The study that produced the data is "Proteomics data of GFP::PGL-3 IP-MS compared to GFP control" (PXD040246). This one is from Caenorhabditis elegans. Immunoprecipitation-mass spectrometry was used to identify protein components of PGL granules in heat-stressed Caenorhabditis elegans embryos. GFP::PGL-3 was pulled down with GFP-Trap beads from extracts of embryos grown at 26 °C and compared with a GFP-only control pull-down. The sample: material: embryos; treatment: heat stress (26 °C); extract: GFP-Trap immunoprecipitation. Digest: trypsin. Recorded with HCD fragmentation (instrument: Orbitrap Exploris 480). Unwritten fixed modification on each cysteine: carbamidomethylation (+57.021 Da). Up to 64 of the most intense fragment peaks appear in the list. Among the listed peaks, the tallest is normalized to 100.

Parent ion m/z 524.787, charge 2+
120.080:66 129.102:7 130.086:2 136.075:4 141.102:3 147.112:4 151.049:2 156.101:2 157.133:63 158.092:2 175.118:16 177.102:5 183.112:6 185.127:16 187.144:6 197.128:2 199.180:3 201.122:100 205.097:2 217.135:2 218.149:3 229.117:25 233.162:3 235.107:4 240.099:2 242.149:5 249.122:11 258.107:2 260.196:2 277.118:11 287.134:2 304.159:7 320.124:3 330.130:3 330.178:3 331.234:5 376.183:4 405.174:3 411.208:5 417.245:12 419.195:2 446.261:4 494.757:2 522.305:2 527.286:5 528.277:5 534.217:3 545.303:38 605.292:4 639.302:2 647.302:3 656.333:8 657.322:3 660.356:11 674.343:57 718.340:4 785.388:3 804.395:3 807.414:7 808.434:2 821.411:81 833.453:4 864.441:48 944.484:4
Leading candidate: ALGFDVDLAK - 99%
PTMs: none
Molecular formula: C48H77N11O15
Monoisotopic mass: 1047.5601 Da
Share of listed intensity explained: 52%
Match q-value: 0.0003
Protein: Vacuolar protein sorting-associated protein 18 homolog (vps-18, Q23194)
Position in protein: 758-767
Taxon: Caenorhabditis elegans
Marked peaks:
y1+	147.112
y2+	218.149
y3+	331.234
y4+	446.261
y6+	660.356
y7+	807.414
y8+	864.441
b2+	185.127
b3+	242.149
b7+	718.340
y1-H2O+	129.102
y1-NH3+	130.086
y2-NH3+	201.122
a2+	157.133
internal GF-CO	177.102
internal GF	205.097
internal DL	229.117
internal GFD	320.124
internal DVD	330.130
imm(F)	120.080